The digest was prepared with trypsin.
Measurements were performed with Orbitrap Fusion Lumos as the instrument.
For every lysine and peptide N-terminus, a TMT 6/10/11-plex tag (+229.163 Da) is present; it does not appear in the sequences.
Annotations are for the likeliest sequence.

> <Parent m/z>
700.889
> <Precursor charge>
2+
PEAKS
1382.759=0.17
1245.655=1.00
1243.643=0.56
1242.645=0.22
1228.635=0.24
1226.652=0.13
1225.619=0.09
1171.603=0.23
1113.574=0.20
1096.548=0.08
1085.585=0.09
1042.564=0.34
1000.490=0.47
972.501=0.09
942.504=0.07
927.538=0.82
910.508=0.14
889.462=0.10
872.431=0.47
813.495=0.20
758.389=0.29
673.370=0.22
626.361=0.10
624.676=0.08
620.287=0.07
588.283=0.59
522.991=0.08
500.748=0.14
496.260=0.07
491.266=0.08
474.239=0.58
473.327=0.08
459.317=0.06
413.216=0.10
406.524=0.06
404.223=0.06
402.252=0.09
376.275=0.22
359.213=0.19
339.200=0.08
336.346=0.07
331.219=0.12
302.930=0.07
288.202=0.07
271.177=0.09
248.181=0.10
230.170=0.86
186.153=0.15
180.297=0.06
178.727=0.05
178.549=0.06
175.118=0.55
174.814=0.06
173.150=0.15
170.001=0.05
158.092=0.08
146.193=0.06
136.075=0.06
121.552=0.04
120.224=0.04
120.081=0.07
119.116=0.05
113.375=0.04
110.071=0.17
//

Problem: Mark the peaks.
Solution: {"y1 +R": 175.12, "y2 +L": 288.20, "y7": 813.50, "y8 +N": 927.54, "y9 +D": 1042.56, "b1 +E": 359.21, "b2 +D": 474.24, "b3 +N": 588.28, "b5 +IG": 758.39, "b6 +N": 872.43, "b7 +Q": 1000.49, "b8 +L": 1113.57, "b9 +L": 1226.65, "y1-NH3": 158.09, "y2-NH3": 271.18, "y5-NH3": 626.36, "y8-NH3": 910.51, "b8-NH3": 1096.55, "a1": 331.22, "a7": 972.50, "a8": 1085.59, "internal-IGNQ": 413.22, "intact tag": 230.17}

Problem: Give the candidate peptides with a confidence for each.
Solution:
- EDNIGNQLLR [0.99]

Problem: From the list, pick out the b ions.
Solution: b1, b2, b3, b5, b6, b7, b8 and b9.